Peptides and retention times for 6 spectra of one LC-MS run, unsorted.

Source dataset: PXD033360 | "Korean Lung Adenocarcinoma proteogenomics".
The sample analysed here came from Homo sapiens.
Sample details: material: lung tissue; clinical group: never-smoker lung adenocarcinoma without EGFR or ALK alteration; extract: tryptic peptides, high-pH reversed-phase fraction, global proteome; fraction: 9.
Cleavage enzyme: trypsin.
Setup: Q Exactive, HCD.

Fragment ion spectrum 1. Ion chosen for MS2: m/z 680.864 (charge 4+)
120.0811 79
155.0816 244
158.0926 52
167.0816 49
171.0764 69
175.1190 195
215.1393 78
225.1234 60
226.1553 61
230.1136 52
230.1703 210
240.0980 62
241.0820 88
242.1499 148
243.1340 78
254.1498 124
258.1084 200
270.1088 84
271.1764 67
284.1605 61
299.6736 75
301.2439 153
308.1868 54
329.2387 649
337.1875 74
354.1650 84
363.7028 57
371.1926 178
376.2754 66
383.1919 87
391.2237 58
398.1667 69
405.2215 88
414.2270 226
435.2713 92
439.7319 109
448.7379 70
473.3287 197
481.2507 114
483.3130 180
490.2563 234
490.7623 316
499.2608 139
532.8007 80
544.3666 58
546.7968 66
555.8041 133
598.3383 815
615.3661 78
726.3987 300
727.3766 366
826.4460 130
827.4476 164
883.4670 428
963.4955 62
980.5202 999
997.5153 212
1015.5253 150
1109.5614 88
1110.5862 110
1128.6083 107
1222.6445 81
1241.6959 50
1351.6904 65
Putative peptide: [+229.1629]-VPGDQTSTIIQELEPGVEYFIR 99%
Identified fragments:
120.0811 79 imm. F
155.0816 244 int PG
158.0926 52 y1-NH3+
167.0816 49 ?
171.0764 69 ?
175.1190 195 y1+
215.1393 78 int TI
225.1234 60 int EL-H2O
226.1553 61 ?
230.1136 52 int QT
230.1703 210 cleaved tag
240.0980 62 int QE-H2O
241.0820 88 ?
242.1499 148 int IQ
243.1340 78 int EL
254.1498 124 int PGV
258.1084 200 int QE
270.1088 84 int PGD
271.1764 67 y2-NH3+
284.1605 61 ?
299.6736 75 y4++
301.2439 153 a1+
308.1868 54 ?
329.2387 649 b1+
337.1875 74 ?
354.1650 84 ?
363.7028 57 ?
371.1926 178 int IQE
376.2754 66 ?
383.1919 87 int EPGV
391.2237 58 ?
398.1667 69 int PGDQ
405.2215 88 ?
414.2270 226 ?
435.2713 92 y3+
439.7319 109 ?
448.7379 70 ?
473.3287 197 ?
481.2507 114 ?
483.3130 180 b3+
490.2563 234 ?
490.7623 316 y8++
499.2608 139 ?
532.8007 80 ?
544.3666 58 ?
546.7968 66 ?
555.8041 133 ?
598.3383 815 b4+
615.3661 78 ?
726.3987 300 b5+
727.3766 366 y5+
826.4460 130 y6+
827.4476 164 b6+
883.4670 428 y7+
963.4955 62 y8-NH3+
980.5202 999 y8+
997.5153 212 b8-H2O+
1015.5253 150 b8+
1109.5614 88 y9+
1110.5862 110 ?
1128.6083 107 b9+
1222.6445 81 y10+
1241.6959 50 b10+
1351.6904 65 y11+
Retention time: 179.7 min

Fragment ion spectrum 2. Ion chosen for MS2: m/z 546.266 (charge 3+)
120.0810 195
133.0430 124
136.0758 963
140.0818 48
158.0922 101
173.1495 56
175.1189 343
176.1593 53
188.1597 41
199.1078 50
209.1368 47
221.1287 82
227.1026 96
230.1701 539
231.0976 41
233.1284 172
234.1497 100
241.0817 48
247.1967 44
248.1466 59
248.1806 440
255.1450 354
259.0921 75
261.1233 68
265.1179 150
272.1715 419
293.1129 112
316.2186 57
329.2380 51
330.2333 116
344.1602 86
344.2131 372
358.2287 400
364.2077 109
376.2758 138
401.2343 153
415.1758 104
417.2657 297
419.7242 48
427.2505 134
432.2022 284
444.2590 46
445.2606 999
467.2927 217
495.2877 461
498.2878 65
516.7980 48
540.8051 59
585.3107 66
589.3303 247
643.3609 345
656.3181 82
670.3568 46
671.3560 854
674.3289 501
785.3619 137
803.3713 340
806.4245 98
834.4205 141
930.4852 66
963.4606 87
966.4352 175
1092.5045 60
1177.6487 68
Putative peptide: [+229.1629]-NTPEYEELC[+57.0215]PR 99%
Identified fragments:
120.0810 195 ?
133.0430 124 imm. C(cam)
136.0758 963 imm. Y
140.0818 48 ?
158.0922 101 y1-NH3+
173.1495 56 ?
175.1189 343 y1+
176.1593 53 ?
188.1597 41 ?
199.1078 50 int TP
209.1368 47 ?
221.1287 82 ?
227.1026 96 int PE
230.1701 539 cleaved tag
231.0976 41 int EE-CO
233.1284 172 ?
234.1497 100 ?
241.0817 48 int EE-H2O
247.1967 44 ?
248.1466 59 ?
248.1806 440 ?
255.1450 354 y2-NH3+
259.0921 75 int EE
261.1233 68 ?
265.1179 150 int EY-CO
272.1715 419 y2+
293.1129 112 int EY
316.2186 57 a1+
329.2380 51 ?
330.2333 116 ?
344.1602 86 ?
344.2131 372 b1+
358.2287 400 ?
364.2077 109 ?
376.2758 138 ?
401.2343 153 ?
415.1758 104 y3-NH3+
417.2657 297 a2+
419.7242 48 ?
427.2505 134 b2-H2O+
432.2022 284 y3+
444.2590 46 ?
445.2606 999 b2+
467.2927 217 ?
495.2877 461 ?
498.2878 65 ?
516.7980 48 ?
540.8051 59 ?
585.3107 66 ?
589.3303 247 ?
643.3609 345 a4+
656.3181 82 y5-H2O+
670.3568 46 ?
671.3560 854 b4+
674.3289 501 y5+
785.3619 137 y6-H2O+
803.3713 340 y6+
806.4245 98 a5+
834.4205 141 b5+
930.4852 66 ?
963.4606 87 b6+
966.4352 175 y7+
1092.5045 60 b7+
1177.6487 68 ?
Retention time: 119.3 min

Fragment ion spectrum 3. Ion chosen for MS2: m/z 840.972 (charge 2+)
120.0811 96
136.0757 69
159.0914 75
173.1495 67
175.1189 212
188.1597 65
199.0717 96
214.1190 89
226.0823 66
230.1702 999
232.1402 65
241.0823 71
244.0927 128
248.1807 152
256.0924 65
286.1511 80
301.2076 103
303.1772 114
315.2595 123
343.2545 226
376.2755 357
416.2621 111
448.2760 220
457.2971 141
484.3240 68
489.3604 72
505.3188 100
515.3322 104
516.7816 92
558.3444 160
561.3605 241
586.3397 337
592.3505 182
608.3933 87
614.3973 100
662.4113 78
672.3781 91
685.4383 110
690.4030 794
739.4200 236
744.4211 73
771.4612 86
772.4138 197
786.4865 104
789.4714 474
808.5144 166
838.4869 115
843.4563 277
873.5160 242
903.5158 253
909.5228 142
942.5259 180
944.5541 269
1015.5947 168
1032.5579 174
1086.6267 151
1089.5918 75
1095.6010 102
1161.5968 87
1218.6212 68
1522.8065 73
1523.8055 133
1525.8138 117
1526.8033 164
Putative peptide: [+229.1629]-LNEWAVFSEK[+229.1629] 99%
Identified fragments:
120.0811 96 imm. F
136.0757 69 ?
159.0914 75 imm. W
173.1495 67 ?
175.1189 212 ?
188.1597 65 ?
199.0717 96 ?
214.1190 89 ?
226.0823 66 ?
230.1702 999 cleaved tag
232.1402 65 ?
241.0823 71 ?
244.0927 128 ?
248.1807 152 ?
256.0924 65 ?
286.1511 80 ?
301.2076 103 ?
303.1772 114 ?
315.2595 123 a1+
343.2545 226 b1+
376.2755 357 y1+
416.2621 111 ?
448.2760 220 ?
457.2971 141 b2+
484.3240 68 ?
489.3604 72 ?
505.3188 100 y2+
515.3322 104 ?
516.7816 92 ?
558.3444 160 a3+
561.3605 241 ?
586.3397 337 b3+
592.3505 182 y3+
608.3933 87 ?
614.3973 100 ?
662.4113 78 ?
672.3781 91 ?
685.4383 110 ?
690.4030 794 ?
739.4200 236 y4+
744.4211 73 a4+
771.4612 86 ?
772.4138 197 b4+
786.4865 104 ?
789.4714 474 ?
808.5144 166 ?
838.4869 115 y5+
843.4563 277 b5+
873.5160 242 ?
903.5158 253 ?
909.5228 142 y6+
942.5259 180 b6+
944.5541 269 ?
1015.5947 168 ?
1032.5579 174 ?
1086.6267 151 ?
1089.5918 75 b7+
1095.6010 102 y7+
1161.5968 87 ?
1218.6212 68 ?
1522.8065 73 ?
1523.8055 133 ?
1525.8138 117 ?
1526.8033 164 ?
Retention time: 165.0 min

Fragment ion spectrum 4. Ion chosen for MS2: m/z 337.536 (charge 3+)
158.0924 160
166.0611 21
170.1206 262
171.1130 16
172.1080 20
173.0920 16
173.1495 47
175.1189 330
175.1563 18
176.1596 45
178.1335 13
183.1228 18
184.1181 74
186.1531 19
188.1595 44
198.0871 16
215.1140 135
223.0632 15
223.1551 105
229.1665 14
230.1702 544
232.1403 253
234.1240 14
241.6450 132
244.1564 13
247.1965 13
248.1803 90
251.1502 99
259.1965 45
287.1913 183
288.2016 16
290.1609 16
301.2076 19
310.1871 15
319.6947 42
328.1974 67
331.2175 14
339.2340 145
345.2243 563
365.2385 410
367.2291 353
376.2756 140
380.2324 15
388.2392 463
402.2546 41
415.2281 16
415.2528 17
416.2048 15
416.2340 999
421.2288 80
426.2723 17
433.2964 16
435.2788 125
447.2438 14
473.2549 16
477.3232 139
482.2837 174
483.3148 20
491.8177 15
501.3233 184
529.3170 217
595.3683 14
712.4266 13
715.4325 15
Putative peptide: [+229.1629]-GEIHLGR 99%
Identified fragments:
158.0924 160 y1-NH3+
166.0611 21 ?
170.1206 262 ?
171.1130 16 int LG
172.1080 20 ?
173.0920 16 ?
173.1495 47 ?
175.1189 330 y1+
175.1563 18 ?
176.1596 45 ?
178.1335 13 ?
183.1228 18 ?
184.1181 74 ?
186.1531 19 ?
188.1595 44 ?
198.0871 16 ?
215.1140 135 y2-NH3+
223.0632 15 ?
223.1551 105 int IH-CO
229.1665 14 ?
230.1702 544 cleaved tag
232.1403 253 y2+
234.1240 14 ?
241.6450 132 y4++
244.1564 13 ?
247.1965 13 ?
248.1803 90 ?
251.1502 99 int IH
259.1965 45 a1+
287.1913 183 b1+
288.2016 16 ?
290.1609 16 ?
301.2076 19 ?
310.1871 15 ?
319.6947 42 ?
328.1974 67 y3-NH3+
331.2175 14 ?
339.2340 145 ?
345.2243 563 y3+
365.2385 410 ?
367.2291 353 ?
376.2756 140 ?
380.2324 15 ?
388.2392 463 a2+
402.2546 41 ?
415.2281 16 ?
415.2528 17 ?
416.2048 15 ?
416.2340 999 b2+
421.2288 80 ?
426.2723 17 ?
433.2964 16 ?
435.2788 125 ?
447.2438 14 ?
473.2549 16 ?
477.3232 139 ?
482.2837 174 y4+
483.3148 20 ?
491.8177 15 ?
501.3233 184 a3+
529.3170 217 b3+
595.3683 14 y5+
712.4266 13 ?
715.4325 15 ?
Retention time: 91.8 min

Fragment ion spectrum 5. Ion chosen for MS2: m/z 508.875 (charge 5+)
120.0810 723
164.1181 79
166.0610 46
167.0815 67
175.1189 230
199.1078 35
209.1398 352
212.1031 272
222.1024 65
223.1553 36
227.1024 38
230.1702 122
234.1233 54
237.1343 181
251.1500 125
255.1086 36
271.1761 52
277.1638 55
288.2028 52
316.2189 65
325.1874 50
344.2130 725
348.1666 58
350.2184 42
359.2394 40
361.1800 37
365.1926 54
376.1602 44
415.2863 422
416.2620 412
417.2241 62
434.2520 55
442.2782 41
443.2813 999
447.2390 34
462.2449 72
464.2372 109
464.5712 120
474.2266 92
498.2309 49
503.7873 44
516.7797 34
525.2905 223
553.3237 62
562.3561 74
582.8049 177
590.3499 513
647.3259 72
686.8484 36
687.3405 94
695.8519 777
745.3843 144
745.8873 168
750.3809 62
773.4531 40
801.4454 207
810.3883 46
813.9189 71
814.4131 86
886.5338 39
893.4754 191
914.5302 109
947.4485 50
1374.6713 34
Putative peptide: [+229.1629]-NVFPNLHVPEDRPGWHGAIR 99%
Identified fragments:
120.0810 723 imm. F
164.1181 79 ?
166.0610 46 ?
167.0815 67 ?
175.1189 230 y1+
199.1078 35 int PE-CO
209.1398 352 int HV-CO
212.1031 272 int PN
222.1024 65 ?
223.1553 36 int LH-CO
227.1024 38 int PE
230.1702 122 cleaved tag
234.1233 54 ?
237.1343 181 int HV
251.1500 125 int LH
255.1086 36 ?
271.1761 52 y2-NH3+
277.1638 55 y5++
288.2028 52 y2+
316.2189 65 a1+
325.1874 50 int PNL
344.2130 725 b1+
348.1666 58 ?
350.2184 42 int LHV
359.2394 40 y3+
361.1800 37 ?
365.1926 54 int NLH
376.1602 44 ?
415.2863 422 a2+
416.2620 412 y4+
417.2241 62 ?
434.2520 55 ?
442.2782 41 ?
443.2813 999 b2+
447.2390 34 y8++
462.2449 72 int PNLH
464.2372 109 y12+++
464.5712 120 y12+++ M+1
474.2266 92 ?
498.2309 49 int PEDR
503.7873 44 ?
516.7797 34 y9-NH3++
525.2905 223 y9++
553.3237 62 y5+
562.3561 74 a3+
582.8049 177 y10++
590.3499 513 b3+
647.3259 72 y11++
686.8484 36 y12-H2O++
687.3405 94 y12-NH3++
695.8519 777 y12++
745.3843 144 y13++
745.8873 168 y13++ M+1
750.3809 62 ?
773.4531 40 a5+
801.4454 207 b5+
810.3883 46 ?
813.9189 71 y14++
814.4131 86 ?
886.5338 39 a6+
893.4754 191 y8+
914.5302 109 b6+
947.4485 50 ?
1374.6713 34 ?
Retention time: 132.9 min

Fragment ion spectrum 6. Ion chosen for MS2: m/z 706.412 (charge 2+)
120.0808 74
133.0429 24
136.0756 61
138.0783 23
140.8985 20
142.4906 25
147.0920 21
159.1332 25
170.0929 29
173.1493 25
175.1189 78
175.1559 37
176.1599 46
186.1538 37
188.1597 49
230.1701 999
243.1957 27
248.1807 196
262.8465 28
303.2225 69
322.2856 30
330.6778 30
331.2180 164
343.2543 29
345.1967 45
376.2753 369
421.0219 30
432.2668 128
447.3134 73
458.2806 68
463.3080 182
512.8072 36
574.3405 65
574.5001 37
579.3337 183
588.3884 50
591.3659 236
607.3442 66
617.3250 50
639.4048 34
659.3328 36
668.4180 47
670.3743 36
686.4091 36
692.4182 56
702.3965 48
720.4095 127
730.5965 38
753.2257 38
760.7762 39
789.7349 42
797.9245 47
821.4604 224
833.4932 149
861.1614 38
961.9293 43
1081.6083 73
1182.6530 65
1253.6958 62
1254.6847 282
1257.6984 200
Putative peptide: [+229.1629]-TTFLEQSK[+229.1629] 99%
Identified fragments:
120.0808 74 imm. F
133.0429 24 ?
136.0756 61 ?
138.0783 23 ?
140.8985 20 ?
142.4906 25 ?
147.0920 21 ?
159.1332 25 ?
170.0929 29 ?
173.1493 25 ?
175.1189 78 ?
175.1559 37 ?
176.1599 46 ?
186.1538 37 ?
188.1597 49 ?
230.1701 999 cleaved tag
243.1957 27 ?
248.1807 196 ?
262.8465 28 ?
303.2225 69 a1+
322.2856 30 ?
330.6778 30 ?
331.2180 164 b1+
343.2543 29 ?
345.1967 45 ?
376.2753 369 y1+
421.0219 30 ?
432.2668 128 b2+
447.3134 73 ?
458.2806 68 ?
463.3080 182 y2+
512.8072 36 ?
574.3405 65 y3-NH3+
574.5001 37 ?
579.3337 183 b3+
588.3884 50 ?
591.3659 236 y3+
607.3442 66 ?
617.3250 50 ?
639.4048 34 ?
659.3328 36 ?
668.4180 47 ?
670.3743 36 ?
686.4091 36 ?
692.4182 56 b4+
702.3965 48 y4-H2O+
720.4095 127 y4+
730.5965 38 ?
753.2257 38 ?
760.7762 39 ?
789.7349 42 ?
797.9245 47 ?
821.4604 224 b5+
833.4932 149 y5+
861.1614 38 ?
961.9293 43 ?
1081.6083 73 y7+
1182.6530 65 ?
1253.6958 62 ?
1254.6847 282 ?
1257.6984 200 ?
Retention time: 129.4 min